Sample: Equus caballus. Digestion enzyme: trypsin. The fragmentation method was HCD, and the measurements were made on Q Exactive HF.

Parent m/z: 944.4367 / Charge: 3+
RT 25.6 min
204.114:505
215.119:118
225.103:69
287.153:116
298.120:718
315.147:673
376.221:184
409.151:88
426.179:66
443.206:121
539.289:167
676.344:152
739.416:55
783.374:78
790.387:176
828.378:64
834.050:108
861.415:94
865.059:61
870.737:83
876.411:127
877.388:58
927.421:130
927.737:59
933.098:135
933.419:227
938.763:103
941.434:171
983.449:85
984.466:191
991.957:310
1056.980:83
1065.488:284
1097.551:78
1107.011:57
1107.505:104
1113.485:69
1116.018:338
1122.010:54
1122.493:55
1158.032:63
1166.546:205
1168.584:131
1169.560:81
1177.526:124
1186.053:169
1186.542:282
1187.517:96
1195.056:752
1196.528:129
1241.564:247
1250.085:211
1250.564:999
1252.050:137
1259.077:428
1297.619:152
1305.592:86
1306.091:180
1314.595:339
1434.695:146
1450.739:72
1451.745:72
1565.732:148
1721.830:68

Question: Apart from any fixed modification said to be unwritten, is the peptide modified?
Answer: Yes, modified as follows: carbamidomethylation on C9 and carbamidomethylation on H17.

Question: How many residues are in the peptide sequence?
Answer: A total of 23 residues.

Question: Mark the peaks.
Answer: y_3 (376.221) | y_4 (539.289) | y_5 (676.344) | y_6 (790.387) | y_7 (984.466) | y_8 (1097.551) | y_9 (1168.584) | y_10 (1297.619) | y_11 (1434.695) | y_12 (1565.732) | y_12++ (783.374) | y_14 (1721.830) | y_14++ (861.415) | y_15++ (941.434) | y_16++ (991.957) | y_17++ (1065.488) | y_18++ (1116.018) | y_19++ (1166.546) | y_20++ (1195.056) | y_21++ (1259.077) | b_2 (315.147) | b_3 (443.206) | y_16-NH3++ (983.449) | y_17-NH3++ (1056.980) | y_18-H2O++ (1107.011) | y_18-NH3++ (1107.505) | y_19-NH3++ (1158.032) | y_20-H2O++ (1186.053) | y_20-NH3++ (1186.542) | y_21-H2O++ (1250.085) | y_21-NH3++ (1250.564) | y_22-NH3++ (1314.595) | b_2-NH3 (298.120) | b_3-NH3 (426.179) | b_8-NH3 (933.419) | a_2 (287.153) | precursor-NH3+++ (938.763)

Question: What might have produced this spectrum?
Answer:
1. WQQGTTFTC[Carbamidomethyl]GVMHEALH[Carbamidomethyl]NHYTQK [90%]

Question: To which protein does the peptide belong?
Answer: Immunoglobulin gamma 1 heavy chain constant region (IGHC1, Q95M34), residues 307 to 329.

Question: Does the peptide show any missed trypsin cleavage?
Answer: None were missed.

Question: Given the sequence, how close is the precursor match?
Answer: The calculated m/z equals 944.4307; accordingly, the error equals +6.3 ppm.

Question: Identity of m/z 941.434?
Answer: m/z 941.434 is identified as y_15++, representing the last 15 residues (CGVMHEALHNHYTQK), charge 2+.